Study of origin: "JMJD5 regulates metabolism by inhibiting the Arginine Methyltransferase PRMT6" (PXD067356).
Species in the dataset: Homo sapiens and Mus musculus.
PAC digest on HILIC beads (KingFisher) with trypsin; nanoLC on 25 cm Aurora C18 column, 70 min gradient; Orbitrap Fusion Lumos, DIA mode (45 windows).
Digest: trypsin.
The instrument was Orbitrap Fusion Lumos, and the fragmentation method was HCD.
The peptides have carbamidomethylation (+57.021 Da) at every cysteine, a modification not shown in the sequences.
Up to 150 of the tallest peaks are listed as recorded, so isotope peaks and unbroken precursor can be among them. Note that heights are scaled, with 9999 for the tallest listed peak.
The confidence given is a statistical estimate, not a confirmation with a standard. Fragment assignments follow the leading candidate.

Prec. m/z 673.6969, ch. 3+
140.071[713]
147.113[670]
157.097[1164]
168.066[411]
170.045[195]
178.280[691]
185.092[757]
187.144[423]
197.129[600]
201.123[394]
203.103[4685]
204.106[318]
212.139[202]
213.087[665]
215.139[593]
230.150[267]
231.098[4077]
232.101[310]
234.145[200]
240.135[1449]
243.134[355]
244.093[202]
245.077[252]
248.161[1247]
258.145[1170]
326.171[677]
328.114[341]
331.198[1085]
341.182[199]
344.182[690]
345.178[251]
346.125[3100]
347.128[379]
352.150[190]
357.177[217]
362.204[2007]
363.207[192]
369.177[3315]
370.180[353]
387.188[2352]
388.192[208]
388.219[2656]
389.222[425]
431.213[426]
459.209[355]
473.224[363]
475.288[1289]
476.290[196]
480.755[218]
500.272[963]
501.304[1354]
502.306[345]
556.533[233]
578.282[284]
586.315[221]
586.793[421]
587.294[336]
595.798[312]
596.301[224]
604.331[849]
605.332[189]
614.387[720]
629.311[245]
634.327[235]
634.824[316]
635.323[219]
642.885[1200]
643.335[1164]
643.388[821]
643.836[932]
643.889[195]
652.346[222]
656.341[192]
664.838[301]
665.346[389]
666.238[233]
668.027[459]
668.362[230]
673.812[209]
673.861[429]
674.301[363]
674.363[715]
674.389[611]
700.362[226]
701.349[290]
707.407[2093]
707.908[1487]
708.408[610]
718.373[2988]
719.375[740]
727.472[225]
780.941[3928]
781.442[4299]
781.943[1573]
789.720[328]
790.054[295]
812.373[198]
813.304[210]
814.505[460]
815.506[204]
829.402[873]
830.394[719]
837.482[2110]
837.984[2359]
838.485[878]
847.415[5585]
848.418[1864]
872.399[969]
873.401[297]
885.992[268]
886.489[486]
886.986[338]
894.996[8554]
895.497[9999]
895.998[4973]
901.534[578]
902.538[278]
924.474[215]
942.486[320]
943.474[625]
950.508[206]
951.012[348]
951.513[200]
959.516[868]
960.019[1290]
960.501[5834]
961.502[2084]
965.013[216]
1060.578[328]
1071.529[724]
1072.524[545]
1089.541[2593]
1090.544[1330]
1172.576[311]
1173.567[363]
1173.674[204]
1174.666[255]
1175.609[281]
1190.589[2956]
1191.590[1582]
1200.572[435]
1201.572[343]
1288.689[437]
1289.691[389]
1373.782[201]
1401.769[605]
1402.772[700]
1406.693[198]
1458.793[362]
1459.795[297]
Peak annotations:
147.11	y1
234.15	y2
331.20	y3
388.22	y4
501.30	y5
614.39	y6
727.47	y7
814.51	y8
901.53	y9
642.89	y12(2+)
707.41	y13(2+)
780.94	y14(2+)
837.48	y15(2+)
895.00	y16(2+)
959.52	y17(2+)
231.10	b2
346.13	b3
459.21	b4
157.10	y3-H2O(2+)
885.99	y16-H2O(2+)
886.49	y16-NH3(2+)
950.51	y17-H2O(2+)
951.01	y17-NH3(2+)
213.09	b2-H2O
328.11	b3-H2O
203.10	a2
431.21	a4
668.03	p-NH3(3+)
204.11	a2 isotope
232.10	b2 isotope
347.13	b3 isotope
389.22	y4 isotope
502.31	y5 isotope
643.39	y12(2+) isotope
643.89	y12(2+) 2nd isotope
668.36	p-NH3(3+) isotope
707.91	y13(2+) isotope
708.41	y13(2+) 2nd isotope
781.44	y14(2+) isotope
781.94	y14(2+) 2nd isotope
815.51	y8 isotope
837.98	y15(2+) isotope
838.49	y15(2+) 2nd isotope
886.99	y16-NH3(2+) isotope
895.50	y16(2+) isotope
896.00	y16(2+) 2nd isotope
902.54	y9 isotope
951.51	y17-NH3(2+) isotope
960.02	y17(2+) isotope
Assignment: TEDLFENRLSSLIIGPSK [0.99]
PTMs: none | Molecular formula: C89H147N23O30 | Calculated mass: 2018.0684 Da | Precursor error: +0.2 ppm | Explained intensity: 50% | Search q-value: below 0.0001 | Neutral mass: 2018.069 Da